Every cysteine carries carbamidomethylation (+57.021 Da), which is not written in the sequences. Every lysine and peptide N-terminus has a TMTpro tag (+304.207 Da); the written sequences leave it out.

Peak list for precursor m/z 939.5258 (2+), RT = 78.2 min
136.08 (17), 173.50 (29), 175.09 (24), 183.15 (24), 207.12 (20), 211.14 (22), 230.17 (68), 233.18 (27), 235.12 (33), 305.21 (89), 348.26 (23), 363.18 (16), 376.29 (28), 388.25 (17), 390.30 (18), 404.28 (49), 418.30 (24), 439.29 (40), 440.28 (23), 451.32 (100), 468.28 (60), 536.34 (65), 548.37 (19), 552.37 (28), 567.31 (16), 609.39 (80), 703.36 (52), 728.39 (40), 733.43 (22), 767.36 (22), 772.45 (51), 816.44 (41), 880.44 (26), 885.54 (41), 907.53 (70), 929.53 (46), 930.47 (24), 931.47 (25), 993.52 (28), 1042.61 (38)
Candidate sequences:
  M[+15.9949]AEDLILYGTK	0.99
Modifications: oxidation on M1
Matched intensity: 49%
Backbone bonds with an ion: 7 of 10
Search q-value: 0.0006
From protein: Argininosuccinate lyase (Asl, P20673)
Location: 256-266
Species: Rattus norvegicus
Neutral mass: 1877.037 Da
Order not shown by the fragments: M1-D4
Fragment annotation:
136.08 17 immonium Y
173.50 29 ?
175.09 24 ?
183.15 24 ?
207.12 20 ?
211.14 22 ?
230.17 68 ?
233.18 27 ?
235.12 33 ?
305.21 89 tag ion
348.26 23 ?
363.18 16 ?
376.29 28 ?
388.25 17 ?
390.30 18 ?
404.28 49 ?
418.30 24 ?
439.29 40 ?
440.28 23 ?
451.32 100 y1
468.28 60 ?
536.34 65 ?
548.37 19 ?
552.37 28 y2
567.31 16 ?
609.39 80 y3
703.36 52 b4-CH4SO
728.39 40 ?
733.43 22 ?
767.36 22 b4
772.45 51 y4
816.44 41 b5-CH4SO
880.44 26 b5
885.54 41 y5
907.53 70 precursor-CH4SO^2
929.53 46 b6-CH4SO
930.47 24 ?
931.47 25 ?
993.52 28 b6
1042.61 38 b7-CH4SO

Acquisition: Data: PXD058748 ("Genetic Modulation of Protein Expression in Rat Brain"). Organism of origin: Rattus norvegicus. Proteins were cut into peptides with trypsin. Instrument: Orbitrap Fusion; fragmentation: HCD.